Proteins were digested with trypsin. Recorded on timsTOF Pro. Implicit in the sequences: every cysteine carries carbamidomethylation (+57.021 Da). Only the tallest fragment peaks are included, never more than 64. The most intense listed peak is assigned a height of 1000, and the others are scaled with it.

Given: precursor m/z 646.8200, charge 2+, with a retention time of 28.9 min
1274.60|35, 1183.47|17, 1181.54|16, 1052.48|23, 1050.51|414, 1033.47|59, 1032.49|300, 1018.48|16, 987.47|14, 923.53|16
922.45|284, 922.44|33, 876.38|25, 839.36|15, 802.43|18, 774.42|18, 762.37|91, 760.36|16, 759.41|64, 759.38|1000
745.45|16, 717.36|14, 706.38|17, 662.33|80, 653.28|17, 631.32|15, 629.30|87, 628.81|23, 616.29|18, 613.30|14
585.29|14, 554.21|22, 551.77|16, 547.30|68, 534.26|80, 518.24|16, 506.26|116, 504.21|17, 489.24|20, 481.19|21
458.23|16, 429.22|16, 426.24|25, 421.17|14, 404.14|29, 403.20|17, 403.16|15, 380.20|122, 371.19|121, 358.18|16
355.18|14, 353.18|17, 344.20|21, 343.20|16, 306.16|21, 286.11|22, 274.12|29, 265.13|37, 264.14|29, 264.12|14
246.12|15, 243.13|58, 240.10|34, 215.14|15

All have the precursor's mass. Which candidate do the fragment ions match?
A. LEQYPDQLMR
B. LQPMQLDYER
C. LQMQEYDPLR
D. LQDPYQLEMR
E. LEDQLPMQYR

Answer A: LEQYPDQLMR. Per candidate, the matched b and y ions number 12 for A, 0 for B, 0 for C, 2 for D and 2 for E.

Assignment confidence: 99%
Peak assignments: 759.38: y6, 1050.51: y8, 1032.49: y8-H2O, 380.20: y6++, 371.19: b3, 506.26: a4, 534.26: b4, 662.33: y5, 547.30: y4, 1033.47: y8-NH3, 243.13: b2, 922.44: y7, 306.16: y2, 353.18: b3-H2O, 504.21: int. QYPD, 343.20: a3, 215.14: a2, 403.16: int. EQY-H2O, 631.32: b5, 421.17: int. EQY, 613.30: b5-H2O, 987.47: b8